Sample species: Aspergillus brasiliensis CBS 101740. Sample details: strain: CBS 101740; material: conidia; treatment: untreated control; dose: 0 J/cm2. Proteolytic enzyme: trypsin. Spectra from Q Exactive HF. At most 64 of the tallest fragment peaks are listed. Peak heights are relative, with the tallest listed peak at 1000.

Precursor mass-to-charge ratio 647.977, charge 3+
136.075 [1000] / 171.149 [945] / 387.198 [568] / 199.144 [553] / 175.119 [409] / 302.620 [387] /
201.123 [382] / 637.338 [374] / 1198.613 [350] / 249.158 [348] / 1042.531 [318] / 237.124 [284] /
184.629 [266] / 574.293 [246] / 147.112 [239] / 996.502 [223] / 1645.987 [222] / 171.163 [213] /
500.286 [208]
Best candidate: IYC[Carbamidomethyl]GSYGVEYIHIPDR (prob. 90%)
Chemical formula: C88H128N22O26S
Monoisotopic mass: 1940.9091 Da
Bonds covered: 6 of 15
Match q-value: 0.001
Source protein: 2-oxoglutarate dehydrogenase, mitochondrial (ASPBRDRAFT_43970, A0A1L9UH99)
Residues: 239-254
Order not shown by the fragments: I1-Y6, G7-V8, E9-I11, P14-D15
Ion assignments: {"immonium Y": 136.08, "y3": 387.20, "y1": 175.12, "y5": 637.34, "y10": 1198.61, "a2": 249.16, "y8": 1042.53, "y4": 500.29}